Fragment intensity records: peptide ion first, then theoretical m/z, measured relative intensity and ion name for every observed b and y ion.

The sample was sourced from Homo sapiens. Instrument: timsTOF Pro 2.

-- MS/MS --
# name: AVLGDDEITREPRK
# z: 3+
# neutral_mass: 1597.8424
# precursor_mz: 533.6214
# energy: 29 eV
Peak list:
{400.267, 19} <y3>
{514.796, 52} <y8++>
{529.309, 14} <y4>
{535.777, 50} <b10++>
{572.309, 59} <y9++>
{629.823, 46} <y10++>
{658.334, 100} <y11++>
{685.410, 41} <y5>
{714.876, 52} <y12++>
{764.410, 33} <y13++>

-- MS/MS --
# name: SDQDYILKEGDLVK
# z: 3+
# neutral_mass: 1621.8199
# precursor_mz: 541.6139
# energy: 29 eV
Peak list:
{246.181, 23} <y2>
{331.125, 30} <b3>
{359.265, 38} <y3>
{394.729, 70} <y7++>
{446.152, 35} <b4>
{451.271, 87} <y8++>
{507.813, 30} <y9++>
{531.314, 41} <y5>
{589.345, 54} <y10++>
{609.215, 18} <b5>
{646.858, 100} <y11++>
{660.356, 15} <y6>
{710.888, 39} <y12++>
{722.299, 66} <b6>
{768.401, 45} <y13++>
{788.451, 77} <y7>
{835.383, 25} <b7>
{901.535, 32} <y8>
{1014.619, 30} <y9>
{1177.683, 34} <y10>
{1264.569, 26} <b11>

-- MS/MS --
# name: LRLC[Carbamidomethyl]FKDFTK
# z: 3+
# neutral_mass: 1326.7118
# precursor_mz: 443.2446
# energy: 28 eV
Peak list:
{248.160, 28} <y2>
{270.192, 19} <b2>
{383.277, 22} <b3>
{395.229, 35} <y3>
{467.252, 100} <b7++>
{510.256, 30} <y4>
{543.307, 38} <b4>
{591.310, 25} <b9++>
{607.821, 24} <y9++>
{638.351, 52} <y5>
{690.376, 18} <b5>
{785.419, 21} <y6>
{818.471, 16} <b6>
{933.497, 2} <b7>

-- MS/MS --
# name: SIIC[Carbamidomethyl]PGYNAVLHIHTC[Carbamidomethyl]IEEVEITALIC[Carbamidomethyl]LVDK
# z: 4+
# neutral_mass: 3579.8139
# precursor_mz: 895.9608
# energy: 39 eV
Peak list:
{314.207, 60} <b3>
{430.749, 54} <y7++>
{474.238, 33} <b4>
{516.792, 55} <y9++>
{573.334, 47} <y10++>
{634.323, 60} <y5>
{687.389, 63} <y12++>
{747.407, 100} <y6>
{816.432, 56} <y14++>
{860.491, 80} <y7>
{931.528, 19} <y8>
{1003.513, 76} <y17++>
{1032.576, 40} <y9>
{1104.532, 62} <b19++>
{1128.584, 74} <y19++>
{1145.660, 23} <y10>
{1154.067, 49} <b20++>
{1218.588, 45} <b21++>
{1274.702, 56} <y11>
{1275.130, 32} <b22++>
{1325.667, 62} <b12>
{1361.172, 48} <b24++>
{1417.714, 49} <b25++>
{1502.813, 6} <y13>

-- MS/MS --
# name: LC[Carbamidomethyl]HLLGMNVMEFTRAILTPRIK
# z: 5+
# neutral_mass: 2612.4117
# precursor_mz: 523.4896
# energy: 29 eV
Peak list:
{257.179, 62} <y4++>
{411.181, 48} <b3>
{413.209, 42} <b7++>
{470.231, 36} <b8++>
{513.351, 60} <y4>
{524.265, 52} <b4>
{584.880, 55} <y10++>
{585.285, 66} <b10++>
{614.398, 88} <y5>
{637.349, 44} <b5>
{658.414, 83} <y11++>
{694.370, 53} <b6>
{722.935, 100} <y12++>
{727.482, 71} <y6>
{788.456, 71} <y13++>
{825.411, 60} <b7>
{837.990, 58} <y14++>
{840.567, 38} <y7>
{939.454, 24} <b8>
{943.976, 43} <b16++>
{1038.522, 14} <b9>

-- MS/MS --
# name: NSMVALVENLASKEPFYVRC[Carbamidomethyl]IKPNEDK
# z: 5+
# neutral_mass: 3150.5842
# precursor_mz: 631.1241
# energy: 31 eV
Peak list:
{333.123, 100} <b3>
{432.191, 43} <b4>
{602.278, 91} <y5>
{711.364, 82} <y11++>
{833.424, 94} <y13++>
{843.457, 76} <y7>
{897.946, 86} <y14++>
{961.993, 46} <y15++>
{997.009, 61} <b18++>
{1003.488, 43} <y8>
{1005.509, 72} <y16++>
{1041.028, 64} <y17++>
{1071.550, 23} <b10>
{1097.570, 77} <y18++>
{1154.591, 87} <y19++>

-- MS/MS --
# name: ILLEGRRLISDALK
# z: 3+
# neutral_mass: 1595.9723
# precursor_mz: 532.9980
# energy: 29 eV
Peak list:
{227.175, 16} <b2>
{260.197, 51} <y2>
{331.234, 85} <y3>
{419.767, 74} <b7++>
{458.285, 69} <y8++>
{533.293, 90} <y5>
{564.846, 33} <y10++>
{576.367, 62} <b10++>
{629.367, 51} <y11++>
{633.880, 76} <b11++>
{669.399, 100} <b12++>
{685.909, 62} <y12++>
{725.941, 86} <b13++>
{742.451, 96} <y13++>
{759.461, 26} <y7>
{838.526, 26} <b7>

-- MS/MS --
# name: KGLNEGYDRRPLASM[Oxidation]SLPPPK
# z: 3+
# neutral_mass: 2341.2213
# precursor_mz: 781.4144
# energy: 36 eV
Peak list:
{244.166, 28} <y2>
{700.376, 47} <b12++>
{779.410, 46} <b14++>
{785.423, 100} <y7>
{900.975, 17} <y16++>
{965.496, 24} <y17++>
{1001.512, 29} <b18++>
{1050.039, 19} <b19++>

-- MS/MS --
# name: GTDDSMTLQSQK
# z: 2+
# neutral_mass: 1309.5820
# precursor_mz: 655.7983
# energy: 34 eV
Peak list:
{362.203, 13} <y3>
{389.130, 14} <b4>
{490.262, 46} <y4>
{603.346, 34} <y5>
{704.394, 64} <y6>
{708.250, 26} <b7>
{821.335, 38} <b8>
{835.434, 35} <y7>
{922.466, 100} <y8>
{949.393, 53} <b9>
{1037.493, 82} <y9>
{1152.520, 44} <y10>

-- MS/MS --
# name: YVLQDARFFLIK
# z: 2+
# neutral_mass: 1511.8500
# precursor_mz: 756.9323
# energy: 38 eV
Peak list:
{260.197, 52} <y2>
{263.139, 76} <b2>
{373.281, 100} <y3>
{504.282, 7} <b4>
{667.418, 27} <y5>
{846.447, 40} <b7>
{894.556, 60} <y7>
{993.515, 54} <b8>
{1009.583, 59} <y8>
{1137.641, 33} <y9>
{1140.584, 46} <b9>
{1250.726, 35} <y10>
{1253.668, 19} <b10>
{1349.794, 31} <y11>
{1366.752, 24} <b11>

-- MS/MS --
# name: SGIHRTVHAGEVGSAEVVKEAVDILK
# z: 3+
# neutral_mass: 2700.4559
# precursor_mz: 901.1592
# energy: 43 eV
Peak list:
{260.197, 47} <y2>
{373.281, 48} <y3>
{444.744, 38} <b8++>
{480.262, 28} <b9++>
{488.308, 23} <y4>
{508.773, 24} <b10++>
{551.305, 23} <b5>
{557.348, 41} <y10++>
{573.294, 64} <b11++>
{587.376, 19} <y5>
{621.869, 41} <y11++>
{622.828, 41} <b12++>
{651.339, 64} <b13++>
{652.353, 39} <b6>
{657.387, 44} <y12++>
{658.413, 29} <y6>
{694.855, 40} <b14++>
{700.903, 19} <y13++>
{729.414, 28} <y14++>
{730.374, 28} <b15++>
{751.421, 41} <b7>
{778.948, 35} <y15++>
{787.456, 60} <y7>
{794.895, 85} <b16++>
{844.429, 87} <b17++>
{871.980, 17} <y17++>
{888.480, 18} <b8>
{893.963, 75} <b18++>
{907.499, 30} <y18++>
{915.551, 100} <y8>
{958.011, 62} <b19++>
{959.517, 28} <b9>
{976.028, 66} <y19++>
{1014.619, 29} <y9>
{1016.538, 21} <b10>
{1022.532, 54} <b20++>
{1025.563, 27} <y20++>
{1058.051, 42} <b21++>
{1076.086, 22} <y21++>
{1107.585, 19} <b22++>
{1113.688, 38} <y10>
{1145.581, 16} <b11>
{1154.137, 23} <y22++>
{1165.098, 36} <b23++>
{1221.640, 27} <b24++>
{1222.666, 42} <y23++>
{1242.730, 27} <y11>
{1244.649, 15} <b12>
{1278.182, 49} <b25++>
{1279.208, 28} <y24++>
{1313.767, 24} <y12>
{1388.703, 21} <b14>
{1400.800, 43} <y13>
{1457.821, 29} <y14>
{1556.889, 38} <y15>
{1588.783, 13} <b16>

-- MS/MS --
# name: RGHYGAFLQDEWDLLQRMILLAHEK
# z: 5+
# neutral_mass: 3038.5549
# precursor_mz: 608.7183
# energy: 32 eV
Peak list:
{214.130, 20} <b2>
{276.155, 4} <y2>
{286.140, 59} <b5++>
{321.659, 67} <b6++>
{351.189, 43} <b3>
{355.713, 69} <y6++>
{395.193, 100} <b7++>
{413.214, 25} <y3>
{451.735, 70} <b8++>
{484.251, 81} <y4>
{514.252, 63} <b4>
{515.765, 67} <b9++>
{555.826, 42} <y9++>
{571.274, 15} <b5>
{573.278, 29} <b10++>
{597.336, 51} <y5>
{619.856, 65} <y10++>
{637.799, 72} <b11++>
{642.311, 55} <b6>
{676.398, 100} <y11++>
{710.420, 41} <y6>
{732.940, 52} <y12++>
{789.379, 83} <b7>
{790.453, 43} <y13++>
{823.504, 25} <y7>
{883.493, 46} <y14++>
{901.436, 19} <b15++>
{902.463, 28} <b8>
{1005.527, 40} <y16++>
{1274.591, 19} <b11>